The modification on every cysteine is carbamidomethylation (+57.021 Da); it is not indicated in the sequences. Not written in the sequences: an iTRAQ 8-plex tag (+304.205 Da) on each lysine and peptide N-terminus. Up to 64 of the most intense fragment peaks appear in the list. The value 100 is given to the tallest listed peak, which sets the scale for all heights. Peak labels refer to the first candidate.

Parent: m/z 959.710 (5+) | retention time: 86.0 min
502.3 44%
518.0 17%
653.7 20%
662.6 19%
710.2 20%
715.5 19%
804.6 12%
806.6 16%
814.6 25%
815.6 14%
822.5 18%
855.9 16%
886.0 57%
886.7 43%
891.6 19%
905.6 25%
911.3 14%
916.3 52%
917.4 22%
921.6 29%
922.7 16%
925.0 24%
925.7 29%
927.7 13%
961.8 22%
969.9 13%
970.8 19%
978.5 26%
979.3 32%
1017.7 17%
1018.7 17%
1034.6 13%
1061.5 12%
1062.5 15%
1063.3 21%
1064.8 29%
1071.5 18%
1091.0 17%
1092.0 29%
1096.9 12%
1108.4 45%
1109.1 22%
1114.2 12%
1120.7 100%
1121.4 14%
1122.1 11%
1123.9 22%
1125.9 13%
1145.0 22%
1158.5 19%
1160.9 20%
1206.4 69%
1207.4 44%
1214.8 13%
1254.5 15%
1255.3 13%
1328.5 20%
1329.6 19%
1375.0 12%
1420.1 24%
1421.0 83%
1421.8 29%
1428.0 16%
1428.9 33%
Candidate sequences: unidentified
Precursor neutral mass: 4793.514 Da

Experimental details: Sample source (organism): Rattus rattus. Conditions of this sample: material: INS-1E insulinoma cells; strain: INS-1E. Protease for the digest: trypsin. The spectra come from LTQ Orbitrap Velos, and fragmentation was by CID. The fragment scans are low resolution (about ±0.5 m/z).